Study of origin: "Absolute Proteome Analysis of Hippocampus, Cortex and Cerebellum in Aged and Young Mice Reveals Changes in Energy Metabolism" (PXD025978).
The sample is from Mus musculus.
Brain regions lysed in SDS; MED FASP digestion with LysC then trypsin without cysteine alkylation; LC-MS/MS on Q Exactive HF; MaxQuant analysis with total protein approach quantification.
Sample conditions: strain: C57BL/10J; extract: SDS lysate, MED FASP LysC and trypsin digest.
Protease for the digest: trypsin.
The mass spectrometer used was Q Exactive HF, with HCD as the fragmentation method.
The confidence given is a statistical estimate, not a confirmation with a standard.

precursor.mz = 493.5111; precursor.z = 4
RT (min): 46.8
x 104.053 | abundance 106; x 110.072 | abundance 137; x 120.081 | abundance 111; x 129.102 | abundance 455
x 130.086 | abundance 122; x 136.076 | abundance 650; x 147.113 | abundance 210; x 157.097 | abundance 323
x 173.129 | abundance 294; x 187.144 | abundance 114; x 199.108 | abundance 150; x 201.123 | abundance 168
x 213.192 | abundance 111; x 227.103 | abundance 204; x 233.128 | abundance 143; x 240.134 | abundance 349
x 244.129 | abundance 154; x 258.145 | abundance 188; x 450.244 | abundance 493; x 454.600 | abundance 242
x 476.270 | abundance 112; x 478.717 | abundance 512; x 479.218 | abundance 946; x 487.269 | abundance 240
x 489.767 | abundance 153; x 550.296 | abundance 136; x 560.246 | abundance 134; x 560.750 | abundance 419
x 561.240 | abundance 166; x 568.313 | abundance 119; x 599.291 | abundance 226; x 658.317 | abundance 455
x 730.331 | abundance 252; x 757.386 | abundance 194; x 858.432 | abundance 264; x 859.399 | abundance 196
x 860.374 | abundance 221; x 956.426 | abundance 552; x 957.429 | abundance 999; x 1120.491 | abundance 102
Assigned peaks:
mz,ion
147.11,y1 +K
658.32,y6
757.39,y7 +V
858.43,y8 +T
568.31,b6
129.10,y1-18
130.09,y1-17
550.30,b6-18
240.13,TVG-18 internal
258.15,TVG internal
110.07,imm. H
136.08,imm. Y
Leading candidate: GTKPPSPYATITVGETSHK
Conf.: strong, 90%
PTMs: none
Molecular formula: C87H139N23O29
Precursor error: +2.2 ppm
Backbone bonds with an ion: 5 of 18
Organism: Mus musculus
Measured neutral mass: 1970.015 Da